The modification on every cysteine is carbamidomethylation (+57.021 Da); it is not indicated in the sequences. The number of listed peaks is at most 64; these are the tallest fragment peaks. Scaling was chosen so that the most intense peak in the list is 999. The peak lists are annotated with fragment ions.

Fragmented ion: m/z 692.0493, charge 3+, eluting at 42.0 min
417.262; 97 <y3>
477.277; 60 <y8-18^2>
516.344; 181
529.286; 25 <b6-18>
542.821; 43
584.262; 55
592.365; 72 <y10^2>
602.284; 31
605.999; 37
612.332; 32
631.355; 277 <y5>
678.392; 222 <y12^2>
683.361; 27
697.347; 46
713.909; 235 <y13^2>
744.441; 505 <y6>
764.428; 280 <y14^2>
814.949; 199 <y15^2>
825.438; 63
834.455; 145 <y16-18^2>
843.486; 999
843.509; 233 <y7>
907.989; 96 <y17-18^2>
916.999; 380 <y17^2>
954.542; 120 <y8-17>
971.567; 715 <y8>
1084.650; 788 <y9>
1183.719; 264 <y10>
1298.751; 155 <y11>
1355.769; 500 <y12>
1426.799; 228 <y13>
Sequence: AGLFGTTAGDVLQVIDVNKR 99%
Modified residues: none; Formula: C91H152N26O29; Calculated mass: 2073.1219 Da; Precursor mass error: +2.0 ppm; Intensity explained: 79%; Cleavages seen: 13 of 19

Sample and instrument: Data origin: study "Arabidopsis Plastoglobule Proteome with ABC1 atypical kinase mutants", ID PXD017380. The sample derives from Arabidopsis thaliana. Sample conditions: strain: Col-0; time: 2.5 weeks growth; medium: soil, 16 hour photoperiod. Proteins were digested with trypsin. The spectra were recorded on Q Exactive.